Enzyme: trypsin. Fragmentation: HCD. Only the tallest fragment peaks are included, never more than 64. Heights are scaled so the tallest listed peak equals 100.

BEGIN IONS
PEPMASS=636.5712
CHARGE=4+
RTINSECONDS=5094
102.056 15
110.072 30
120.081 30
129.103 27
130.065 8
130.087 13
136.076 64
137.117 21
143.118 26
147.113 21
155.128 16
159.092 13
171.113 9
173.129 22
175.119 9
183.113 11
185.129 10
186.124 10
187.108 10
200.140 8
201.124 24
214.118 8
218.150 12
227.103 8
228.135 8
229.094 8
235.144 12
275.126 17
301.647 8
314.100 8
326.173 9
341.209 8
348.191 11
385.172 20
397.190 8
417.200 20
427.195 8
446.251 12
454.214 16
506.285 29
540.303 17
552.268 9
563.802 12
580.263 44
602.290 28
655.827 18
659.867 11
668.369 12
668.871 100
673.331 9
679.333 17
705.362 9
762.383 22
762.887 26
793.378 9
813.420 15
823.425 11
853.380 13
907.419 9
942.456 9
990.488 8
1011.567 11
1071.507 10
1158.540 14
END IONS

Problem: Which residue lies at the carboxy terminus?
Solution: Lysine, K.

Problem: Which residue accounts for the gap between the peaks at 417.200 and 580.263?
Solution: The gap equals 163.063 and corresponds to tyrosine (Y), which has a residue mass of 163.063.

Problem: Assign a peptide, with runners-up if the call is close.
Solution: HHAAYVNNLNVTEEKYQ[Deamidated]EALAK 99%

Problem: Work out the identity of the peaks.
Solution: 136.076: imm(Y), 580.263: b5, 110.072: imm(H), 129.103: y1-H2O, 762.887: y13²⁺ iso1, 201.124: y2-NH3, 762.383: y13²⁺, 147.113: y1, 417.200: b4, 655.827: y11²⁺, 275.126: b2, 679.333: b6, 454.214: b8²⁺, 102.056: imm(E), 130.087: y1-NH3, 218.150: y2, 823.425: y7, 1071.507: b18²⁺, 793.378: b7, 907.419: b8, 552.268: a5, 705.362: y12²⁺, 942.456: b16²⁺, 200.140: y2-H2O, 397.190: b7²⁺

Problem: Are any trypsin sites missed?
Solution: The enzyme failed to cut after K15, giving a count of 1.